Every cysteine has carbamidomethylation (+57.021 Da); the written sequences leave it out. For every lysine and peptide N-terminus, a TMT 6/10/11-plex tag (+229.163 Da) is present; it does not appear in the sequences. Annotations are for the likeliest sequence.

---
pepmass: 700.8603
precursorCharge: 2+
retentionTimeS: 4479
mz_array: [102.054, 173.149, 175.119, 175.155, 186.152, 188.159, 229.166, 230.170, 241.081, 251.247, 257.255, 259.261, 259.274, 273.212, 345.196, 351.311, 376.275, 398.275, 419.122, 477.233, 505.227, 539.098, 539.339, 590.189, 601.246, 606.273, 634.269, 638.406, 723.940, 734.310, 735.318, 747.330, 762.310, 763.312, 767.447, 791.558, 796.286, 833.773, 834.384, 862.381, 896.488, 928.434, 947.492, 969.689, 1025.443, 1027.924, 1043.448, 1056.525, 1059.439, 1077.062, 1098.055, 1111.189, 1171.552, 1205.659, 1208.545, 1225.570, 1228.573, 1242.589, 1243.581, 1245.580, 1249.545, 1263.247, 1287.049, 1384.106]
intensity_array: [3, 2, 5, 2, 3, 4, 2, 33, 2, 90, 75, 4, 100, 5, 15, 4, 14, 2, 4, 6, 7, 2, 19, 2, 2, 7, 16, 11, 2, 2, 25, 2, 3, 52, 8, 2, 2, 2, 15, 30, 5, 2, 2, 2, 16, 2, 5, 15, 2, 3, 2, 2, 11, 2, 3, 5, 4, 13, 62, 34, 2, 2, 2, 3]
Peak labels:
* 763.312 = b4
* 230.170 = intact tag
* 862.381 = b5
* 735.318 = a4
* 539.339 = y2
* 634.269 = b3
* 1025.443 = b6
* 834.384 = a5
* 345.196 = b1
* 1056.525 = y6
* 376.275 = y1
* 638.406 = y3
* 767.447 = y4
* 606.273 = a3
* 505.227 = b2
* 477.233 = a2
* 896.488 = y5
* 419.122 = internal CEE
* 102.054 = E immonium
Putative peptide: DCEEVYK
Confidence: 0.99
Modified residues: only the fixed ones
Elemental formula: C55[13C]8H99N11[15N]2O20S
Calculated mass: 1399.7059 Da
Mass error: +0.1 ppm
Share of listed intensity explained: 38%
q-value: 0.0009
Stretches of unproven order: none

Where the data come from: Sample organism: Mytilus galloprovincialis. The sample: run type: fraction series; material: gills; mixed conditions: control, solvent control (acetone) and TDCPP 10 µg/L at 7 and 28 days; extract: high pH reversed-phase peptide fraction; fraction: fraction 1. Proteins were proteolysed with trypsin. The data come from LTQ Orbitrap Elite.